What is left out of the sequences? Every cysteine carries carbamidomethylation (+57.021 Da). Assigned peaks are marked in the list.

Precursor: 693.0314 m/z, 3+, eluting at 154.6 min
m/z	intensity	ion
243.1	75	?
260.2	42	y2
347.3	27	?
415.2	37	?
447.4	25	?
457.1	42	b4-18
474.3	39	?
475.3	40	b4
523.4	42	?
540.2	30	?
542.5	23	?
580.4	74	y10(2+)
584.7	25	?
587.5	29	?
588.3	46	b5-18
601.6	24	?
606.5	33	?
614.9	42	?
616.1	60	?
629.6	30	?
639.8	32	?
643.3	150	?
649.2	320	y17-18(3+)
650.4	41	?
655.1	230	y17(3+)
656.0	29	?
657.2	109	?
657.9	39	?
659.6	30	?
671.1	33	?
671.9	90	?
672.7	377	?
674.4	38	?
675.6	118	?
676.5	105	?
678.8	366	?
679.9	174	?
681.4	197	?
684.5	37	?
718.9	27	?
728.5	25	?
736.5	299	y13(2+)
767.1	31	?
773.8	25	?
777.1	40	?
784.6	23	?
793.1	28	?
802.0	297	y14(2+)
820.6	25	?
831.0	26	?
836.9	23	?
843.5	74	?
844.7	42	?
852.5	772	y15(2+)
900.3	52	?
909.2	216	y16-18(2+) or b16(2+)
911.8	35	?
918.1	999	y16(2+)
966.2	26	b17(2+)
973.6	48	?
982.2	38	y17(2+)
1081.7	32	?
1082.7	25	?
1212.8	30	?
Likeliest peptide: (+43.01)-AQMTMIQAITDALRTELK (85%); or something else (15%)
PTMs: carbamylation on the N-terminus
Molecular formula: C87H153N25O29S2
Calculated mass: 2076.0707 Da
Mass error: +0.8 ppm
Intensity explained: 52%
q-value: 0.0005

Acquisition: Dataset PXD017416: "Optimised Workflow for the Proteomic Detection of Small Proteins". Sample organism: Bacillus subtilis subsp. subtilis str. 168. Sample details: strain: 168 trp+; material: cells; extract: Lys-C digest; method: LTQ Orbitrap Elite, CID. Fragmented by CID. Fragment m/z values are accurate only to about 0.5.